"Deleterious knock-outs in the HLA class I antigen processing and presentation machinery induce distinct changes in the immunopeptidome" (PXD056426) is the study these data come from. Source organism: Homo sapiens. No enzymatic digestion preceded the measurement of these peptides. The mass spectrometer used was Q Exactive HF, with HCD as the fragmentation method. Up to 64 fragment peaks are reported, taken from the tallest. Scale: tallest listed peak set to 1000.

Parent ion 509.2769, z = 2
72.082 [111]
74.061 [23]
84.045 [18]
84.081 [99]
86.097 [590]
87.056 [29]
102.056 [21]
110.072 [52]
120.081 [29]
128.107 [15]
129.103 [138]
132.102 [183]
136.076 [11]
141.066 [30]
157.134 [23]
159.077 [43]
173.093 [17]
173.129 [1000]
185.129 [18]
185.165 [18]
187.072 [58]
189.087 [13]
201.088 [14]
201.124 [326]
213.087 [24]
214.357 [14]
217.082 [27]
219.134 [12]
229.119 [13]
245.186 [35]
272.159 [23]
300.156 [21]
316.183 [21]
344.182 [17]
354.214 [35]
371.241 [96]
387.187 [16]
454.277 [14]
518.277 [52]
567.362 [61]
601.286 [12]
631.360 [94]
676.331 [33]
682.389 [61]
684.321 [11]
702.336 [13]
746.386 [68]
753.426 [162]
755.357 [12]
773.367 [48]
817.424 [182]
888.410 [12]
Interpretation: KEDIDTALL
Assignment confidence: probable, 90%
Mods: none | Error: +0.3 ppm | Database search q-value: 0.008 | Organism: Homo sapiens | Neutral mass: 1016.539 Da | Order not fixed by the main ion series: K1-D5
Annotation: 132.102 -> y1 +L; 245.186 -> y2 +L; 601.286 -> b5; 702.336 -> b6 +T; 773.367 -> b7 +A; 387.187 -> b7++; 684.321 -> b6-H2O; 755.357 -> b7-H2O; 74.061 -> imm. T; 84.045 -> imm. E-H2O; 84.081 -> imm. K-NH3; 86.097 -> imm. L/I; 102.056 -> imm. E
Probably mixed in: SLADLM(ox)PRV (2+, m/z 509.27): 201.124 -> b2; 272.159 -> b3; 371.241 -> y3; 518.277 -> y4; 631.360 -> y5; 746.386 -> y6; 817.424 -> y7